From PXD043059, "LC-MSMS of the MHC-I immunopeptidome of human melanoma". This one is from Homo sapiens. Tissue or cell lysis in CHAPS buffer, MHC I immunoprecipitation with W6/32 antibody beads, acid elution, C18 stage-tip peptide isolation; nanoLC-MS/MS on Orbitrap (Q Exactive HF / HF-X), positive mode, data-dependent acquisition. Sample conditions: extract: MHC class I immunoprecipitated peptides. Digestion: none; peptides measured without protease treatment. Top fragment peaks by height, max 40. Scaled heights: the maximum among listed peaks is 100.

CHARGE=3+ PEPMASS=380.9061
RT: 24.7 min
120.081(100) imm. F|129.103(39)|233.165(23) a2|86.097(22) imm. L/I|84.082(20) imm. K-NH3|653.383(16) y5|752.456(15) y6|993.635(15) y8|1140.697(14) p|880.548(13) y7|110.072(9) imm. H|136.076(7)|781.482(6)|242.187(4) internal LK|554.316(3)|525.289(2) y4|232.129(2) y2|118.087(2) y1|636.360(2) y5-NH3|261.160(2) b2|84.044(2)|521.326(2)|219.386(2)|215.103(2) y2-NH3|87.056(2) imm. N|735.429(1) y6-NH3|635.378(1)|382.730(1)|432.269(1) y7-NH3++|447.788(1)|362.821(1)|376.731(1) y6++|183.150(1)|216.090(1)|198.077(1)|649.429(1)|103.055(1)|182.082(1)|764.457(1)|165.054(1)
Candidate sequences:
1. FLKVKRHNV (prob. 0.99)
Modified residues: none
Formula: C53H89N17O11
Calculated mass: 1139.6927 Da
Error: +3.3 ppm
Backbone bonds with an ion: 7 of 8
Organism: Homo sapiens
Stretches of unproven order: R6-H7